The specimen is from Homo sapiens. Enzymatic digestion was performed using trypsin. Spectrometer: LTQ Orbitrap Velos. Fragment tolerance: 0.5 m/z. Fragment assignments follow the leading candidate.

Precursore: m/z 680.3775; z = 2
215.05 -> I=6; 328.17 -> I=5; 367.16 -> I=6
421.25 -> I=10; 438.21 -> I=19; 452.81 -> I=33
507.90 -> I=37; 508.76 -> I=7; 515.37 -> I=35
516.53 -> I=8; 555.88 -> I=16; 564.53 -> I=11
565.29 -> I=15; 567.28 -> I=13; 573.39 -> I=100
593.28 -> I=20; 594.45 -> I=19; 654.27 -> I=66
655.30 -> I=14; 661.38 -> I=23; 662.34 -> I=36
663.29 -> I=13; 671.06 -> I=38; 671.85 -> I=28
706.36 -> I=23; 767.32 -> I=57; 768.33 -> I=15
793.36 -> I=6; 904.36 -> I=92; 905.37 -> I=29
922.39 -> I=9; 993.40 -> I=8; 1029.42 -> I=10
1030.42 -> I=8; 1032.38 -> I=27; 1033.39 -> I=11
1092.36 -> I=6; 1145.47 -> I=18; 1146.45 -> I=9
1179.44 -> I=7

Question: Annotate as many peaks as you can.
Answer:
mz,ion
367.16,y2 +WR[+6.0201]
567.28,y4 +EA
654.27,y5 +S
767.32,y6 +L
904.36,y7 +H
452.81,y7^2+
1032.38,y8 +Q
1145.47,y9 +L
573.39,y9^2+
215.05,b2 +TI
328.17,b3 +L
593.28,b5 +QH
706.36,b6 +L
793.36,b7 +S
922.39,b8 +E
993.40,b9 +A
1179.44,b10 +W
421.25,y3-NH3
507.90,y8-H2O^2+
565.29,a5
438.21,y3 or b4-H2O
671.06,precursor-H2O^2+
655.30,y5 13C
768.33,y6 13C
1033.39,y8 13C
1146.45,y9 13C

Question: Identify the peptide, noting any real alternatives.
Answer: TILQHLSEAWR[+6.0201] (secure)